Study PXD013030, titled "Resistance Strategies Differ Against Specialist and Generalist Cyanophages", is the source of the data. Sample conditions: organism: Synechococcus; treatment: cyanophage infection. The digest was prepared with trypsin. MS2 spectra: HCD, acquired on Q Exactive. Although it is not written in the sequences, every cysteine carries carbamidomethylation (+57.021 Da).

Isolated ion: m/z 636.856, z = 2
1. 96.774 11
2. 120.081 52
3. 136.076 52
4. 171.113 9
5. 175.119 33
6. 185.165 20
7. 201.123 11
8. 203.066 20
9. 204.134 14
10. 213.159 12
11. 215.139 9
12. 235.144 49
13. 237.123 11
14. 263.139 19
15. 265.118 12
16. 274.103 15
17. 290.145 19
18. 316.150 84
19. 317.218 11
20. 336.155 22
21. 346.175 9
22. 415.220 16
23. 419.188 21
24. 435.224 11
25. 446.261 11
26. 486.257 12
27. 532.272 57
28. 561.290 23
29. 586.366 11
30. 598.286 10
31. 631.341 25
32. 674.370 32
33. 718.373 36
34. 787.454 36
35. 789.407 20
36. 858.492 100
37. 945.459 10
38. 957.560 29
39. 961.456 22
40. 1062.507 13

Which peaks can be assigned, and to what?
y2 (204.13); y3 (317.22); y4 (446.26); y5 (561.29); y6 (674.37); y7 (787.45); y8 (858.49); y9 (957.56); b2 (203.07); b3 (316.15); b4 (415.22); b5 (486.26)

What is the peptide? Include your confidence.
- SDLVALIDELGK, 99%
Likely also present: YVTYAVFTGDASVLEDR, charge 3, m/z 635.98; its peaks: y1 (175.12); b2 (263.14); y2 (290.15); y3 (419.19); y4 (532.27); b5 (598.29); y5 (631.34); y6 (718.37); y7 (789.41); y9 (961.46); y10 (1062.51)